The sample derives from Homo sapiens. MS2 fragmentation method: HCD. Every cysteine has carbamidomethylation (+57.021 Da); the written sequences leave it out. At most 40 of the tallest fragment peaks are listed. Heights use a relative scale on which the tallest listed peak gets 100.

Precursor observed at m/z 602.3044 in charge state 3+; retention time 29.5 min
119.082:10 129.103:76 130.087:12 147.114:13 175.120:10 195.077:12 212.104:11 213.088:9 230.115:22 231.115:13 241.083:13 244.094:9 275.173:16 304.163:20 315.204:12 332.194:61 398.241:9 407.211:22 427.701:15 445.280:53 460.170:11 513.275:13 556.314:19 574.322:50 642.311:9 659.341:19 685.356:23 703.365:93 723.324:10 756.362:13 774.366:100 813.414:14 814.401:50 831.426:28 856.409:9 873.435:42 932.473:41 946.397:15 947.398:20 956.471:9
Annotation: 147.114 -> y1, 275.173 -> y3, 332.194 -> y4, 445.280 -> y5, 574.322 -> y6, 703.365 -> y7, 831.426 -> y8, 932.473 -> y9, 315.204 -> b3, 659.341 -> b6, 774.366 -> b7, 873.435 -> b8, 129.103 -> y1-H2O, 130.087 -> y1-NH3, 556.314 -> y6-H2O, 685.356 -> y7-H2O, 813.414 -> y8-H2O, 814.401 -> y8-NH3, 407.211 -> y8-H2O^2, 398.241 -> b4-H2O, 513.275 -> b5-NH3, 642.311 -> b6-NH3, 756.362 -> b7-H2O, 856.409 -> b8-NH3, 956.471 -> b9-H2O, 212.104 -> internal-TQ-H2O, 230.115 -> internal-TQ, 244.094 -> internal-NE, 460.170 -> internal-TNED
Possible identities:
1. KSVTNEDVTQEELGGAK	almost certain, 99%
Molecular formula: C74H125N21O31
Precursor error: +3.5 ppm
Share of listed intensity explained: 85%
Backbone bonds with an ion: 11 of 16
Protein match: Propionyl-CoA carboxylase beta chain, mitochondrial (PCCB, P05166)
Neutral mass: 1803.891 Da
Order not shown by the fragments: K1-V3, T4-E6, G15-A16